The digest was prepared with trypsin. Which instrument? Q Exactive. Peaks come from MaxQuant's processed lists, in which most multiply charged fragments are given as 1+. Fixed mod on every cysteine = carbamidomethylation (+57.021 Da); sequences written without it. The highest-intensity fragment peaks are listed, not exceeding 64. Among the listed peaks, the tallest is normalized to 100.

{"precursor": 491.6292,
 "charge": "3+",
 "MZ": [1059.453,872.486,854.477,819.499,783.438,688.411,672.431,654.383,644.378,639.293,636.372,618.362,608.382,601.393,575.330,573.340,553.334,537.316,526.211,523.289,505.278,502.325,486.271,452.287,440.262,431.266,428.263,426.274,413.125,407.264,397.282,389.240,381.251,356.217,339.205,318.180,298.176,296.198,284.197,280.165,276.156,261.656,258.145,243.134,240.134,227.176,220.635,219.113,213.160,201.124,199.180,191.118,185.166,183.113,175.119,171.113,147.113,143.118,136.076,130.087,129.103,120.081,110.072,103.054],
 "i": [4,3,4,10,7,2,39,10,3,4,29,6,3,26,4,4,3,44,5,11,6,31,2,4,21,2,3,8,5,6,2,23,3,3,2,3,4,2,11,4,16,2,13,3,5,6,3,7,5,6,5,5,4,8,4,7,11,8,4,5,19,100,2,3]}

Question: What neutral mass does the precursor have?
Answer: 1471.866 Da, from (m/z − 1.00728) × 3.

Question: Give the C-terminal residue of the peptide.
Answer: K = lysine.

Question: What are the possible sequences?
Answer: EVKPSLFAVLLEK
ID confidence: confident, 99%

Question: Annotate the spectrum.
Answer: 147.113 y1 +K, 276.156 y2 +E, 389.240 y3 +L, 502.325 y4 +L, 601.393 y5 +V, 672.431 y6 +A, 819.499 y7 +F, 654.383 b6, 872.486 b8 +FA, 129.103 y1-H2O, 130.087 y1-NH3, 258.145 y2-H2O, 339.205 b3-H2O, 523.289 b5-H2O, 636.372 b6-H2O, 783.438 b7-H2O, 854.477 b8-H2O, 201.124 a2, 143.118 AV-CO internal, 171.113 AV internal, 185.166 VL-CO internal, 191.118 FA-CO internal, 199.180 LL-CO internal, 213.160 VL internal, 219.113 FA internal, 227.176 LL internal, 243.134 LE internal, 280.165 PSL-H2O internal, 284.197 AVL internal, 298.176 PSL internal, 318.180 FAV internal, 356.217 LLE internal, 397.282 AVLL internal, 426.274 KPSL internal, 431.266 LFAV internal, 120.081 immonium F

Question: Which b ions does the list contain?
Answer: b6 and b8.

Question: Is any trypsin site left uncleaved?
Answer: Count: 0.

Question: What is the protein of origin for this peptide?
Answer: Amino acid transporter, putative (Tb08.28A12.250, Q57WK7), residues 47 to 59; number of other genes with the same peptide: 1.

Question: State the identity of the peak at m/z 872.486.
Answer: m/z 872.486 is b8: the first 8 residues (EVKPSLFA), charge 1+.